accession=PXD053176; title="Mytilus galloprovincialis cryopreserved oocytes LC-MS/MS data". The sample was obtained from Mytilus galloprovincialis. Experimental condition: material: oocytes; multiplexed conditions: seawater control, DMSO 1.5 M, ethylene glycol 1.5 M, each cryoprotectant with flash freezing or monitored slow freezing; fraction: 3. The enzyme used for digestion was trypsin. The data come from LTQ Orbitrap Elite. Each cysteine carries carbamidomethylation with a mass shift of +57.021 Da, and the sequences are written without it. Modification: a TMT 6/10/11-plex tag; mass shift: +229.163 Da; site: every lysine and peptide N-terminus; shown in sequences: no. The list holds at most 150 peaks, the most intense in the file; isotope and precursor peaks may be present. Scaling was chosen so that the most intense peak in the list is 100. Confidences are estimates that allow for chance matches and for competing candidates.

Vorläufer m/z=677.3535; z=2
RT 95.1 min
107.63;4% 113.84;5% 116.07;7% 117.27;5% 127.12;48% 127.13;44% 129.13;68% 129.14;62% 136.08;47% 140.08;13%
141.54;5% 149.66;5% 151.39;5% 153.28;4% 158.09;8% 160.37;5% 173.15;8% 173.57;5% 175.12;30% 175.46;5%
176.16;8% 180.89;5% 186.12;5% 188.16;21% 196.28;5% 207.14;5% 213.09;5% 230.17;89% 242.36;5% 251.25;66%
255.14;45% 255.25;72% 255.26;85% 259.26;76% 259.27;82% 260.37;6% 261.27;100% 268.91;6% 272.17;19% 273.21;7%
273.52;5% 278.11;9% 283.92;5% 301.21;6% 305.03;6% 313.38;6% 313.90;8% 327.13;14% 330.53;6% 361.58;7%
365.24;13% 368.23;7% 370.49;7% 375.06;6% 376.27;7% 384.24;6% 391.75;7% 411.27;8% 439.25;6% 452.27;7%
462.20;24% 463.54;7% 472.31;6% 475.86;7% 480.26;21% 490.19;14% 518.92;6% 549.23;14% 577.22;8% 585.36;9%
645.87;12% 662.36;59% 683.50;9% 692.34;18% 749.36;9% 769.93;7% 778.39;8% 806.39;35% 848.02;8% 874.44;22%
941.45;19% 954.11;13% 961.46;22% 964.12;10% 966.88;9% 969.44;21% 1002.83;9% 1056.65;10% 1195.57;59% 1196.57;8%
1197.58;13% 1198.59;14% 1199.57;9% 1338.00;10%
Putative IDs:
1) YSPDGGYIPR (prob. 99%)
Mods: only the fixed ones | Precursor error: -0.2 ppm | Measured neutral mass: 1352.692 Da
Peak identities:
* 230.17 = tag ion
* 129.13 = tag reporter
* 129.14 = tag reporter
* 662.36 = y(6)
* 127.12 = tag reporter
* 136.08 = immonium Y
* 255.14 = y(2)-NH3
* 127.13 = tag reporter
* 806.39 = b(6)
* 175.12 = y(1)
* 874.44 = y(8)
* 961.46 = y(9)
* 480.26 = b(2)
* 969.44 = b(7)
* 941.45 = a(7)
* 272.17 = y(2)
* 692.34 = b(4)
* 327.13 = int. PDGG
* 490.19 = int. PDGGY
* 365.24 = a(1)
* 278.11 = int. GGY
* 749.36 = b(5)
* 778.39 = a(6)
* 158.09 = y(1)-NH3
* 368.23 = y(3)-NH3
* 452.27 = a(2)